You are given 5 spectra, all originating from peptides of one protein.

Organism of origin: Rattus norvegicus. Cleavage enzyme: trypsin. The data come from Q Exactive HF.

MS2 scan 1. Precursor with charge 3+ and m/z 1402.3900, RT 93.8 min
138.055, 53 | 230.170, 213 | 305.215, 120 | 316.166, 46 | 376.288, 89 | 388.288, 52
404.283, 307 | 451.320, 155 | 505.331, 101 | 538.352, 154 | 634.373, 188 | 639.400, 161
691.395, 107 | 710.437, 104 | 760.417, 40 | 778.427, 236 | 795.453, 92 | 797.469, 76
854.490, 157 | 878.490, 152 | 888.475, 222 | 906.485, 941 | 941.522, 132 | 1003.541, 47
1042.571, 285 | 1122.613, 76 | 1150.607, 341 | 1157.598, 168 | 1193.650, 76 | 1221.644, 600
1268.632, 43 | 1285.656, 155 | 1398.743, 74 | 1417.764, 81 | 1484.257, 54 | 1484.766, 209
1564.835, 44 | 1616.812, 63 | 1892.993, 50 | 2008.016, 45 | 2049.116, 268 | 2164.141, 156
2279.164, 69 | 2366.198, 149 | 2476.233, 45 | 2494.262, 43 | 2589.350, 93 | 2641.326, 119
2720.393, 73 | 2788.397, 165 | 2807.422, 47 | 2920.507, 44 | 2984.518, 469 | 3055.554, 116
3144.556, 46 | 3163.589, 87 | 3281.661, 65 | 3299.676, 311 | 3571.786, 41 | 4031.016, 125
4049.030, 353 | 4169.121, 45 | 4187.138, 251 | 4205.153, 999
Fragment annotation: [(451.320, "y1+"), (538.352, "y2+"), (639.400, "y3+"), (710.437, "y4+"), (797.469, "y5+"), (854.490, "y6+"), (941.522, "y7+"), (1042.571, "y8+"), (1157.598, "y9+"), (1285.656, "y10+"), (1398.743, "y11+"), (1616.812, "y13+"), (2049.116, "y14+"), (2164.141, "y15+"), (2279.164, "y16+"), (2366.198, "y17+"), (2494.262, "y18+"), (2641.326, "y19+"), (2788.397, "y20+"), (2984.518, "y22+"), (3055.554, "y23+"), (3299.676, "y25+"), (3571.786, "y28+"), (404.283, "b1+"), (505.331, "b2+"), (634.373, "b3+"), (691.395, "b4+"), (778.427, "b5+"), (906.485, "b6+"), (1003.541, "b7+"), (1150.607, "b8+"), (1221.644, "b9+"), (1417.764, "b11+"), (1564.835, "b12+"), (2589.350, "b18+"), (2720.393, "b19+"), (2807.422, "b20+"), (2920.507, "b21+"), (3163.589, "b23+"), (1268.632, "y10-NH3+"), (2476.233, "y18-H2O+"), (1484.257, "y22-NH3++"), (3281.661, "y25-H2O+"), (760.417, "b5-H2O+"), (888.475, "b6-H2O+"), (376.288, "a1+"), (878.490, "a6+"), (1122.613, "a8+"), (1193.650, "a9+"), (4205.153, "p+"), (316.166, "int PFA"), (305.215, "whole tag")]
Match: (tmtpro)-VTEGSQPFAPVFFQSDDK(tmtpro)MSLQDTSGSATSK(tmtpro)
Assignment confidence: confident

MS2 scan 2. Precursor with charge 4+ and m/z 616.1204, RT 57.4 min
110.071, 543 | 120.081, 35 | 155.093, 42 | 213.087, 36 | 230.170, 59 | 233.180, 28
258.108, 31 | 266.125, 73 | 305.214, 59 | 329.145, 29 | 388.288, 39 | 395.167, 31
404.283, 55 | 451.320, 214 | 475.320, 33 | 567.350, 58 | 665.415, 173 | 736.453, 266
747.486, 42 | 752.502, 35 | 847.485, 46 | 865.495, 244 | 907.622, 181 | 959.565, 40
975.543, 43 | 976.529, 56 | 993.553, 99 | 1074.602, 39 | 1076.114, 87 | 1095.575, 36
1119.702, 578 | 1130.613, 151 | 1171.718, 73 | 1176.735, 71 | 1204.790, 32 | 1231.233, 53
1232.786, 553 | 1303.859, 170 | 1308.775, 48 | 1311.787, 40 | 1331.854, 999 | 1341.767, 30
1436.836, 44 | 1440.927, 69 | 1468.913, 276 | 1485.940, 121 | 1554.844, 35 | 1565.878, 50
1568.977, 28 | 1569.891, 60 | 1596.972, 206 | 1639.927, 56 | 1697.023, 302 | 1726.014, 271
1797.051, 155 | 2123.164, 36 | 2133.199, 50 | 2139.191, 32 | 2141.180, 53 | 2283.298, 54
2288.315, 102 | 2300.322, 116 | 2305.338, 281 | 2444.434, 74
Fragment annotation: [(451.320, "y1+"), (665.415, "y3+"), (736.453, "y4+"), (865.495, "y5+"), (993.553, "y6+"), (1130.613, "y7+"), (1554.844, "y11+"), (404.283, "b1+"), (475.320, "b2+"), (907.622, "b3+"), (1119.702, "b5+"), (1232.786, "b6+"), (1331.854, "b7+"), (1468.913, "b8+"), (1596.972, "b9+"), (1726.014, "b10+"), (1797.051, "b11+"), (847.485, "y5-H2O+"), (975.543, "y6-H2O+"), (976.529, "y6-NH3+"), (1204.790, "a6+"), (1303.859, "a7+"), (1440.927, "a8+"), (1568.977, "a9+"), (1231.233, "p++"), (213.087, "int PD"), (258.108, "int QE"), (266.125, "int HQ"), (329.145, "int QEA"), (395.167, "int HQE"), (110.071, "imm H"), (305.214, "whole tag")]
Match: (tmtpro)-VAK(tmtpro)PDLVHQEAVDK(tmtpro)
Assignment confidence: confident

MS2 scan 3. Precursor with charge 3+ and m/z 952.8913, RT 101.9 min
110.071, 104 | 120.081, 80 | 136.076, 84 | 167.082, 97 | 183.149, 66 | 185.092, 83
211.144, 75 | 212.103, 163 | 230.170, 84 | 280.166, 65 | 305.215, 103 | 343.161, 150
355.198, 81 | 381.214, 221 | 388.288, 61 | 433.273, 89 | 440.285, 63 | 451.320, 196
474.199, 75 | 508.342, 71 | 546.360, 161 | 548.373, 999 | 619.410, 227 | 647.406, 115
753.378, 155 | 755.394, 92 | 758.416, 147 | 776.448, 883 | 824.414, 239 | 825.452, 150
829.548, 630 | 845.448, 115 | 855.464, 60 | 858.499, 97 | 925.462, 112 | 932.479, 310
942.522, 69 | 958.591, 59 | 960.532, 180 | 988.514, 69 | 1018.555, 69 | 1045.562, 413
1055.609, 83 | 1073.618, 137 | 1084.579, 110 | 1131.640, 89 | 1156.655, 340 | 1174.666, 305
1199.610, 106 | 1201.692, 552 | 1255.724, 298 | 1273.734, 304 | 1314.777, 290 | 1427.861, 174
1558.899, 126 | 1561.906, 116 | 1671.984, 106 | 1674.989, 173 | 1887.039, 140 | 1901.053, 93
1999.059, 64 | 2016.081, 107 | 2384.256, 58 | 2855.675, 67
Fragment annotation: [(451.320, "y1+"), (548.373, "y2+"), (619.410, "y3+"), (829.548, "y5+"), (958.591, "y6+"), (433.273, "b1+"), (546.360, "b2+"), (647.406, "b3+"), (776.448, "b4+"), (960.532, "b6+"), (1073.618, "b7+"), (1174.666, "b8+"), (1273.734, "b9+"), (942.522, "b6-H2O+"), (1055.609, "b7-H2O+"), (1156.655, "b8-H2O+"), (1255.724, "b9-H2O+"), (167.082, "int PS-H2O"), (183.149, "int PL-CO"), (185.092, "int PS"), (211.144, "int PL"), (355.198, "int PSIG"), (305.215, "whole tag")]
Match: (tmtpro)-QITEPSITVPSIGLSAEPLAPK(tmtpro)
Assignment confidence: confident

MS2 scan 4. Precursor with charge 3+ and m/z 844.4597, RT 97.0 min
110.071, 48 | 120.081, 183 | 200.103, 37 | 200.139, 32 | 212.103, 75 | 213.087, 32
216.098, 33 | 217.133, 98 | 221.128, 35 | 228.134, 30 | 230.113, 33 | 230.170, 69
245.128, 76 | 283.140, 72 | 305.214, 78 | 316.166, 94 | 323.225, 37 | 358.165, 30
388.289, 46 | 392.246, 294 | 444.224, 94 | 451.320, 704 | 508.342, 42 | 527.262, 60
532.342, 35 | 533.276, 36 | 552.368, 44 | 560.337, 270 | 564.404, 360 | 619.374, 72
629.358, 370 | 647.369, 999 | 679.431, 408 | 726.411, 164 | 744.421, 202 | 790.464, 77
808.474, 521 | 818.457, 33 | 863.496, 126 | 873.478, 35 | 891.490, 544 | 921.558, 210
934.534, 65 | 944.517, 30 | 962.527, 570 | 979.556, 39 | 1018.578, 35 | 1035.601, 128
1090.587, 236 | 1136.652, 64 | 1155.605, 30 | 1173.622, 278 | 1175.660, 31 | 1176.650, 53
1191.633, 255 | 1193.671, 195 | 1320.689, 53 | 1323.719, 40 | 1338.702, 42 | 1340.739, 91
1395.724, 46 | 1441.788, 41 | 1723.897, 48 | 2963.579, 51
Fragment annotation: [(451.320, "y1+"), (564.404, "y2+"), (679.431, "y3+"), (808.474, "y4+"), (921.558, "y5+"), (1035.601, "y6+"), (1136.652, "y7+"), (1193.671, "y8+"), (1340.739, "y9+"), (1441.788, "y10+"), (392.246, "b1+"), (560.337, "b3+"), (647.369, "b4+"), (744.421, "b5+"), (891.490, "b6+"), (962.527, "b7+"), (1090.587, "b8+"), (1191.633, "b9+"), (1338.702, "b10+"), (1395.724, "b11+"), (1723.897, "b14+"), (790.464, "y4-H2O+"), (1018.578, "y6-NH3+"), (1175.660, "y8-H2O+"), (1176.650, "y8-NH3+"), (1323.719, "y9-NH3+"), (629.358, "b4-H2O+"), (726.411, "b5-H2O+"), (873.478, "b6-H2O+"), (944.517, "b7-H2O+"), (1173.622, "b9-H2O+"), (1320.689, "b10-H2O+"), (532.342, "a3+"), (619.374, "a4+"), (863.496, "a6+"), (934.534, "a7+"), (200.103, "int AQ"), (200.139, "int NL-CO"), (212.103, "int QT-H2O"), (216.098, "int TN"), (217.133, "int PF-CO"), (228.134, "int NL"), (230.113, "int QT"), (245.128, "int PF"), (316.166, "int PFA"), (444.224, "int PFAQ"), (120.081, "imm F"), (305.214, "whole tag")]
Match: (tmtpro)-SPASPFAQTFGTNLEDIK(tmtpro)
Assignment confidence: confident

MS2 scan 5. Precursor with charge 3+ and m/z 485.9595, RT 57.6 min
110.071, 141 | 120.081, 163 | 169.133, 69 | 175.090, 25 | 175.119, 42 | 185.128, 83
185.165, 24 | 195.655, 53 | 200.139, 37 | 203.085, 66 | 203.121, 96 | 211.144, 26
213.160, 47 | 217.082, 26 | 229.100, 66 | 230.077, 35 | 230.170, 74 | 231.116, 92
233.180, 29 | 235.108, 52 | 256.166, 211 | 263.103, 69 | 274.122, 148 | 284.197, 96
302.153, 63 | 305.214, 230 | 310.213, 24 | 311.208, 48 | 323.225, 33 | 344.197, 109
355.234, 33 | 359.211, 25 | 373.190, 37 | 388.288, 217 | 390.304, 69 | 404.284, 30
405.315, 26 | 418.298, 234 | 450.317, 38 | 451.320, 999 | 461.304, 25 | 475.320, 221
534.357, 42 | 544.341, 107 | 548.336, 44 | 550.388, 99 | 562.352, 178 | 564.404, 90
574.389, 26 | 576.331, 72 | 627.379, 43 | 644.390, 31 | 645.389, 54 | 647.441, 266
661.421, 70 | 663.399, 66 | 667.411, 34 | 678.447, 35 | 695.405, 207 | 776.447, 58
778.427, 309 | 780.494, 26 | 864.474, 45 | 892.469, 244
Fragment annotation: [(451.320, "y1+"), (564.404, "y2+"), (678.447, "y3+"), (418.298, "b1+"), (475.320, "b2+"), (562.352, "b3+"), (663.399, "b4+"), (778.427, "b5+"), (892.469, "b6+"), (661.421, "y3-NH3+"), (776.447, "y4-NH3+"), (544.341, "b3-H2O+"), (645.389, "b4-H2O+"), (390.304, "a1+"), (534.357, "a3+"), (864.474, "a6+"), (217.082, "int TD"), (230.077, "int DN"), (305.214, "whole tag")]
Match: (tmtpro)-IGSTDNIK(tmtpro)
Assignment confidence: confident

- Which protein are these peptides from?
  Microtubule-associated protein 2 (Map2, P15146).